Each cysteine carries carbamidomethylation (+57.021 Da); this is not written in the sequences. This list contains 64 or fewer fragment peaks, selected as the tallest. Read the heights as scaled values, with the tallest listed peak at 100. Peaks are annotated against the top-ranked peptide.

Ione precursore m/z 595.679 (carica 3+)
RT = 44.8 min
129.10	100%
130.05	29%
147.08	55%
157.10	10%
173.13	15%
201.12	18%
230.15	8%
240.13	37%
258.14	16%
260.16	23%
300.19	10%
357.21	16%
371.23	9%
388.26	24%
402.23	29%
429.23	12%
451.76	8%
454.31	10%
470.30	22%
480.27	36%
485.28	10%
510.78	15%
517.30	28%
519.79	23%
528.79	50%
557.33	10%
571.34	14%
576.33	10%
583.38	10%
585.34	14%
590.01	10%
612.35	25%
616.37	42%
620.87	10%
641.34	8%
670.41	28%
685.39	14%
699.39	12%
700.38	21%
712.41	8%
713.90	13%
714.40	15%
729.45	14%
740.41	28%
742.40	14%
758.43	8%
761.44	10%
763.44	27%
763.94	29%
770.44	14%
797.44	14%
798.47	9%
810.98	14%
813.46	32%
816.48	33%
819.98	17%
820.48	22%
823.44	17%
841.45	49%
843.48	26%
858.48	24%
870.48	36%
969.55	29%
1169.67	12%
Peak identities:
y1 147.08
y2 260.16
y3 388.26
y4 517.30
y5 616.37
y6 729.45
y7 816.48
y13 2+ 758.43
y15 2+ 843.48
b2 157.10
b6 612.35
b7 740.41
b8 841.45
b9 969.55
b9 2+ 485.28
b10 2+ 528.79
b11 1169.67
b11 2+ 585.34
b13 2+ 699.39
b14 2+ 763.44
b15 2+ 819.98
y1-NH3 130.05
y3-NH3 371.23
y7-H2O 798.47
y12-H2O 2+ 713.90
y12-NH3 2+ 714.40
b8-H2O 823.44
b10-H2O 2+ 519.79
b11-H2O 2+ 576.33
b15-H2O 2+ 810.98
a2 129.10
a7 712.41
a8 813.46
precursor-NH3 3+ 590.01
SI-CO internal 173.13
SI internal 201.12
TK internal 230.15
EK-H2O internal 240.13
EK internal 258.14
SIV internal 300.19
VEK internal 357.21
SIVE internal 429.23
IVEK internal 470.30
b14 2+ iso1 763.94
b15 2+ iso1 820.48
Candidates, best first:
1. VGIARDQTKSIVEKIQ (0.99)
PTMs: none; Chemical formula: C77H137N23O25; Matched intensity: 76%; Protein: Reticulon-3 (RTN3, O95197); Position in protein: 1005-1020; Taxon: Homo sapiens; Precursor neutral mass: 1784.015 Da; Residues whose order the peaks leave open: A4-D6

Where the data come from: Material from Homo sapiens was analysed. Digestion: chymotrypsin. Data were collected with HCD fragmentation on Orbitrap Eclipse.